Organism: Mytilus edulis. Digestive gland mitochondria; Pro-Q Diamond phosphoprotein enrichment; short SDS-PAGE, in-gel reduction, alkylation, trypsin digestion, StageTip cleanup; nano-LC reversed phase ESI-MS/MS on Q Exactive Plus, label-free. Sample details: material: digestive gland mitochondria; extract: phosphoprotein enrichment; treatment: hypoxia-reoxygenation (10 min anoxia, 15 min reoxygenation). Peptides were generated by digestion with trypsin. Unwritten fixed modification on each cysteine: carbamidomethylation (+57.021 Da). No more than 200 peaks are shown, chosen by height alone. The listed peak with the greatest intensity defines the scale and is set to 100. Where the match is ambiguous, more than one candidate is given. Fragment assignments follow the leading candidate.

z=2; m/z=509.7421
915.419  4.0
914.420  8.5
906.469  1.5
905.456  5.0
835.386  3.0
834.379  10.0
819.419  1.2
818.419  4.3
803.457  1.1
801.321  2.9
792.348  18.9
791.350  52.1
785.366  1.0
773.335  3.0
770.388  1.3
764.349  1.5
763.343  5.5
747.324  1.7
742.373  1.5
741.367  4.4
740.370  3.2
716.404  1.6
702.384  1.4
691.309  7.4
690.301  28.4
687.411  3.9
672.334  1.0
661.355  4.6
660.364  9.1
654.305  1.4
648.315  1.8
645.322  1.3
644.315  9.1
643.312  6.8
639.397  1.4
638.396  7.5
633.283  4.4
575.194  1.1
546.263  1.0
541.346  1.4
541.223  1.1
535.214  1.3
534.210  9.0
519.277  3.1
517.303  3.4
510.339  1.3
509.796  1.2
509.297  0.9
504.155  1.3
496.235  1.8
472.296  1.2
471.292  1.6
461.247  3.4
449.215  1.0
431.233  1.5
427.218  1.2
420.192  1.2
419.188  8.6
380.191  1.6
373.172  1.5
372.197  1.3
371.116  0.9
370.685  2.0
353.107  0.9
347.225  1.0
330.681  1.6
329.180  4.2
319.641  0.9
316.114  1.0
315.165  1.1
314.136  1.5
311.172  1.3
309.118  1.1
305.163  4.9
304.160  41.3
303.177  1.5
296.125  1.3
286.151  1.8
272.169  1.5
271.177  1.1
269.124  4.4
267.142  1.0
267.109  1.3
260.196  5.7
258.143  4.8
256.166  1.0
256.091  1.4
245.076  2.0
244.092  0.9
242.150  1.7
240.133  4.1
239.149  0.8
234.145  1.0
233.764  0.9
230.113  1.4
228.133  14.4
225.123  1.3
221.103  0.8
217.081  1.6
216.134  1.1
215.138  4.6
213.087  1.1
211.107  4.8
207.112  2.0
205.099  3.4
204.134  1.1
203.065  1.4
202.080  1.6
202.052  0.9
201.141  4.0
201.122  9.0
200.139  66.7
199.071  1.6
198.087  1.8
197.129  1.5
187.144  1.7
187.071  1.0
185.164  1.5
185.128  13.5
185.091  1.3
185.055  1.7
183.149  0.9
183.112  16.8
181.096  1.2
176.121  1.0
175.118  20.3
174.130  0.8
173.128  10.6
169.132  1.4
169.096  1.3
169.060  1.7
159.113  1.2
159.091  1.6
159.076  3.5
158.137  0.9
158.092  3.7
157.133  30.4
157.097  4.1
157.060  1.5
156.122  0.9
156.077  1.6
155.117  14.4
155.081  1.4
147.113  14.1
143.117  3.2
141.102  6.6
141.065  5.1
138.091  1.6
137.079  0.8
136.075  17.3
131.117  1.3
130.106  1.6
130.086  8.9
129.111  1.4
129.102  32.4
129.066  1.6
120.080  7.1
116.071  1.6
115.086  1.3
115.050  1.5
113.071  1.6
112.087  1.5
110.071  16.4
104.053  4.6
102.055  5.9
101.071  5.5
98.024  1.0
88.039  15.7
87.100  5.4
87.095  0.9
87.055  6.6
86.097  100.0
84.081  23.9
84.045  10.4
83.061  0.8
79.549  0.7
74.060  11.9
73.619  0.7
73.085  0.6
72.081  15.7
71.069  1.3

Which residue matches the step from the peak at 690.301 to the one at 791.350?
Here the gap is 101.049, a match for threonine (T) with its residue mass of 101.048.

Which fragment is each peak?
Imm-V at 72.081, Imm-V isotope at 73.085, Imm-T at 74.060, Imm-E-H2O at 84.045, Imm-L/I at 86.097, a1 at 87.055, Imm-L/I isotope at 87.100, Imm-D at 88.039, Imm-E at 102.055, Imm-R-NH3 at 112.087, int(GV-CO) at 129.102, int(GV-CO) isotope at 130.106, int(TG-H2O) at 141.065, int(GV) at 157.097, y1-NH3 at 158.092, int(TG) at 159.076, y1 at 175.118, y1 isotope at 176.121, int(LT-CO) at 187.144, int(LT-H2O) at 197.129, a2 at 200.139, a2 isotope at 201.141, b2-NH3 at 211.107, int(LT) at 215.138, int(DE-CO) at 217.081, b2 at 228.133, int(TGV-H2O) at 240.133, int(DE) at 245.076, int(TGV) at 258.143, y2-H2O at 286.151, y2 at 304.160, y2 isotope at 305.163, b3-H2O at 311.172, b3 at 329.180, int(TGVD) at 373.172, y3 at 419.188, y3 isotope at 420.192, y4 at 534.210, y4 isotope at 535.214, y5 at 633.283, y6 at 690.301, y6 isotope at 691.309, y7-H2O at 773.335, y7 at 791.350, y7 isotope at 792.348

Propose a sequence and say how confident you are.
NLTGVDDER - 99%

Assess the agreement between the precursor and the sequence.
Taking 509.7436 as the calculated m/z, the error equals -3.0 ppm.